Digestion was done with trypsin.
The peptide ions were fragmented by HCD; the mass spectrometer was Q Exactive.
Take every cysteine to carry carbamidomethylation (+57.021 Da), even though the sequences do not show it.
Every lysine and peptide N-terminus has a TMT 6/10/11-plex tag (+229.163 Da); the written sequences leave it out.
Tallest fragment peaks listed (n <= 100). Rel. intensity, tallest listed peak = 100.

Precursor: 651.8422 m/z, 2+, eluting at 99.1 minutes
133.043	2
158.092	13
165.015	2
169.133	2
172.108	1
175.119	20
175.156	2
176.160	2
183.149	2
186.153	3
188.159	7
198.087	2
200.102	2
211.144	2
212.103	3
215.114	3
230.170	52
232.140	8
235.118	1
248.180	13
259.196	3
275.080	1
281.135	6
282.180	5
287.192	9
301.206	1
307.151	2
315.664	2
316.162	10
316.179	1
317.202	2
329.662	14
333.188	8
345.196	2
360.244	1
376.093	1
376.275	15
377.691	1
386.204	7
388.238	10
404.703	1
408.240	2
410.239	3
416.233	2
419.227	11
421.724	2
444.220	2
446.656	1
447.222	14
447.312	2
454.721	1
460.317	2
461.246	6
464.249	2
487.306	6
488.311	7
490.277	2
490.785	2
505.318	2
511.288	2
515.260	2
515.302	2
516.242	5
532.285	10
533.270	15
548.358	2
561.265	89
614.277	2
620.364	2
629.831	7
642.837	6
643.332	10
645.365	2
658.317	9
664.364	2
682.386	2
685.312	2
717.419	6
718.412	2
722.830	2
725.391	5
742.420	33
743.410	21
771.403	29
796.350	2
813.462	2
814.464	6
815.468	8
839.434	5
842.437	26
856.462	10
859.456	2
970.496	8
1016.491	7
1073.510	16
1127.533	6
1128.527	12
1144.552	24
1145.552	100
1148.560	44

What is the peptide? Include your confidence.
1. GCNPLAQTGR, 0.99

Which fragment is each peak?
133.043 (immonium C(cam)) | 158.092 (y1-NH3) | 172.108 (int AQ-CO) | 175.119 (y1) | 183.149 (int PL-CO) | 200.102 (int AQ) | 211.144 (int PL) | 212.103 (int NP) | 215.114 (y2-NH3) | 230.170 (cleaved tag) | 232.140 (y2) | 259.196 (a1) | 275.080 (int CN) | 282.180 (int PLA) | 287.192 (b1) | 316.162 (y3-NH3) | 333.188 (y3) | 410.239 (int PLAQ) | 419.227 (a2) | 444.220 (y4-NH3) | 447.222 (b2) | 461.246 (y4) | 511.288 (int PLAQT) | 515.260 (y5-NH3) | 532.285 (y5) | 533.270 (a3) | 561.265 (b3) | 642.837 (prec-H2O++) | 643.332 (prec-NH3++) | 645.365 (y6) | 658.317 (b4) | 725.391 (y7-NH3) | 742.420 (y7) | 743.410 (a5) | 771.403 (b5) | 839.434 (y8-NH3) | 842.437 (b6) | 856.462 (y8) | 970.496 (b7) | 1016.491 (y9)

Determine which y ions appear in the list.
y1, y2, y3, y4, y5, y6, y7, y8 and y9.